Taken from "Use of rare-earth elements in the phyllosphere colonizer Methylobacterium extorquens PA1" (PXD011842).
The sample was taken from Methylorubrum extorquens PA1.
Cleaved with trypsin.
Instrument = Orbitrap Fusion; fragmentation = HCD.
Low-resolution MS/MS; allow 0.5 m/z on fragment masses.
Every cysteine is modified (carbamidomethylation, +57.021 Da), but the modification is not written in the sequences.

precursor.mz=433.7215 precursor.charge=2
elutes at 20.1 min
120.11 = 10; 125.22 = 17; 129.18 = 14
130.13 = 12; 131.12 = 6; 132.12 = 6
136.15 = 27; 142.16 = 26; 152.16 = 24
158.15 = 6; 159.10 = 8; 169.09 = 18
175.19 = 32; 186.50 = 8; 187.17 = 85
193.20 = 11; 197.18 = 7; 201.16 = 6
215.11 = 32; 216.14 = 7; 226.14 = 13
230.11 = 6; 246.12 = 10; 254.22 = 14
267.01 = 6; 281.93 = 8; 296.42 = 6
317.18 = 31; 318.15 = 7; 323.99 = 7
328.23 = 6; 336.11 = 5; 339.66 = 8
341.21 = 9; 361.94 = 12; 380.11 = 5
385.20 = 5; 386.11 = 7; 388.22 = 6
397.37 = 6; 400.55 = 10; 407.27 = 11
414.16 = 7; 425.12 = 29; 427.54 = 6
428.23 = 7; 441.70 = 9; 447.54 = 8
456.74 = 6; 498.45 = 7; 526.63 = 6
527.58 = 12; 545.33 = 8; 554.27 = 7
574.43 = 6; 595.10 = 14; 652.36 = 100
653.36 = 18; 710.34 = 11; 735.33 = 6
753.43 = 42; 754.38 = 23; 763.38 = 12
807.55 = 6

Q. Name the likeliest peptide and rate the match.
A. LTGYDAAR
Posterior probability: 0.99
Other contenders: none

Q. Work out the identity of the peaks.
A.
136.15  imm. Y
158.15  y1-NH3
175.19  y1
187.17  a2
197.18  b2-H2O
215.11  b2
246.12  y2
254.22  b3-H2O
317.18  y3
407.27  a4
414.16  y4-H2O
595.10  y5
652.36  y6
653.36  y6 isotope
735.33  y7-H2O
753.43  y7
754.38  y7 isotope

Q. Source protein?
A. Multifunctional fusion protein (aroK, A0A2N9AUD2), residues 467 to 474; number of other genes with the same peptide: 1.

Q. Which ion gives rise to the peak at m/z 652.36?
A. The peak at m/z 652.36 comes from y6, that is, the last 6 residues (GYDAAR), charge 1+.

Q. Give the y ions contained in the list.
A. y1, y2, y3, y5, y6 and y7.